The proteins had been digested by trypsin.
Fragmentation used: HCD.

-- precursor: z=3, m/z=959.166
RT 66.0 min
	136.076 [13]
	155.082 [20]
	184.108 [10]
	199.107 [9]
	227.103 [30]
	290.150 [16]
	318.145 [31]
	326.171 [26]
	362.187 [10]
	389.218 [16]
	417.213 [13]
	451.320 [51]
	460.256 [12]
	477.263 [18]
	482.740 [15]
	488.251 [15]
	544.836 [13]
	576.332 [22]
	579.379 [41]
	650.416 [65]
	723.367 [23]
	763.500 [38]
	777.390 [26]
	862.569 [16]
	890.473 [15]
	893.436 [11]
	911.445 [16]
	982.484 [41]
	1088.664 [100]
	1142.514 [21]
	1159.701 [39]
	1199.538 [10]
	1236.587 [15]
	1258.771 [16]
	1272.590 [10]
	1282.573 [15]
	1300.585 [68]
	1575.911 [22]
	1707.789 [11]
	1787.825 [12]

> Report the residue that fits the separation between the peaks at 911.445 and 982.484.
It works out to 71.039, which fits alanine (A) (residue mass 71.037).

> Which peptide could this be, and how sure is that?
* [TMTpro]-GDVM[Oxidation]STAC[Carbamidomethyl]GTPGYVAPEVLAQK[TMTpro] | high

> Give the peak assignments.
[(136.076, "immonium Y"), (155.082, "internal PG"), (199.107, "internal TP"), (227.103, "internal PE"), (318.145, "internal PGY"), (326.171, "internal PEV"), (417.213, "internal PGYV"), (451.320, "y1"), (477.263, "b2"), (488.251, "internal PGYVA"), (544.836, "y7^2"), (576.332, "b3"), (579.379, "y2"), (650.416, "y3"), (723.367, "b4"), (763.500, "y4"), (862.569, "y5"), (893.436, "b6-18"), (911.445, "b6"), (982.484, "b7"), (1088.664, "y7"), (1142.514, "b8"), (1159.701, "y8"), (1199.538, "b9"), (1236.587, "b10-64"), (1258.771, "y9"), (1272.590, "a10"), (1282.573, "b10-18"), (1300.585, "b10"), (1575.911, "y12"), (1787.825, "b15")]